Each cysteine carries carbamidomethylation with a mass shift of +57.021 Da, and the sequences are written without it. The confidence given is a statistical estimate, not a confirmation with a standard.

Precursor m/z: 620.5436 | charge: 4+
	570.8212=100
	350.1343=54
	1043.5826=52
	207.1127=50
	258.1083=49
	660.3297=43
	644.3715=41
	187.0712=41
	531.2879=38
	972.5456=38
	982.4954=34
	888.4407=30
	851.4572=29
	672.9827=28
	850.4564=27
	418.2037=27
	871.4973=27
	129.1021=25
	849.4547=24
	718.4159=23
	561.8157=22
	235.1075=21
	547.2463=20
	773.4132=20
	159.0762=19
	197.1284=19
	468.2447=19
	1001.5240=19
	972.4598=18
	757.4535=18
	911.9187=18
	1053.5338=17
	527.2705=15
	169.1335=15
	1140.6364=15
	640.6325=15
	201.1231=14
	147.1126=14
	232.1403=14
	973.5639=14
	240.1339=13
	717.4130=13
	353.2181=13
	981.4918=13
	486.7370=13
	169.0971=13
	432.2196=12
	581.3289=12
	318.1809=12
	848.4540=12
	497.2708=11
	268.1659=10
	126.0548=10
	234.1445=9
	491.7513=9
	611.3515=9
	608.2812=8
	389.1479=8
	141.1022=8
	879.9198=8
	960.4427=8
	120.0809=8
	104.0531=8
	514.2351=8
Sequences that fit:
  SFDIPPPPM[Oxidation]DEKHPYYN[Deamidated]SISK: 0.65
Measured neutral mass: 2478.145 Da
Identified fragments:
imm. M: 104.05
imm. F: 120.08
y1-H2O+: 129.10
y1+: 147.11
a2+: 207.11
y2+: 234.14
b2+: 235.11
b3+: 350.13
y8++: 486.74
y15+++: 608.28
y16+++: 640.63
y17+++: 672.98
y15-CH4SO++: 879.92
y15++: 911.92
y16++: 960.44
y8+: 972.46

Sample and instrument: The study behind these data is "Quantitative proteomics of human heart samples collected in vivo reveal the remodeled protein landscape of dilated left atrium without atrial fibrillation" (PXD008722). Organism of origin: Homo sapiens. Sample details: material: right atrium biopsy; clinical group: mitral valve regurgitation; fraction: 10. The proteins underwent trypsin digestion. Instrument and fragmentation method: Q Exactive, HCD.